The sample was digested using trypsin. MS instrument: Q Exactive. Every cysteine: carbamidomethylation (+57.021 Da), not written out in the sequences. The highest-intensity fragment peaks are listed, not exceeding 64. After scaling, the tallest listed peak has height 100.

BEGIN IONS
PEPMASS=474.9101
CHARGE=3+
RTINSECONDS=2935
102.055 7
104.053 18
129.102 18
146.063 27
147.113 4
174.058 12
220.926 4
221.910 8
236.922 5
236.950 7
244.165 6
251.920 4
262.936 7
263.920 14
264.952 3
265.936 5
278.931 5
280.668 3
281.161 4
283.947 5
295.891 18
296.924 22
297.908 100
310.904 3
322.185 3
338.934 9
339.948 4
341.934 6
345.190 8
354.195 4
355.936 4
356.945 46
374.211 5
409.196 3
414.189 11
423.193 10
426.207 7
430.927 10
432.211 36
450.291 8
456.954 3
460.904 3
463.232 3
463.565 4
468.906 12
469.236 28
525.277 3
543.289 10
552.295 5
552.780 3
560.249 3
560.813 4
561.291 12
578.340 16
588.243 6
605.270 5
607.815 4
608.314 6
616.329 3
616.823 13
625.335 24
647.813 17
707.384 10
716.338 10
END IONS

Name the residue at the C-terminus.
Lysine (K)

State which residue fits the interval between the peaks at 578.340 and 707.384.
Gap 129.044: glutamate (E), residue mass 129.043.

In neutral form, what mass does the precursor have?
Mass (neutral) 1421.708 Da, computed as (m/z − 1.00728) × 3.

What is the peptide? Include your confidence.
(ac)-MEREKEQFRK - 99%

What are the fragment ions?
mz,ion
469.236,precursor-NH3 3+
146.063,a1
625.335,y9 2+
129.102,y1-H2O
104.053,imm(M)
578.340,y4
616.823,y9-NH3 2+
468.906,precursor-H2O 3+
174.058,b1
414.189,b6-H2O 2+
716.338,b5
707.384,y5
543.289,internal-EREK
423.193,b6 2+
345.190,y5-H2O 2+
102.055,imm(E)
588.243,b4
552.295,y8-NH3 2+
374.211,y8 3+
281.161,y4-NH3 2+
560.813,y8 2+
354.195,y5 2+
147.113,y1
560.249,a4
616.329,y9-H2O 2+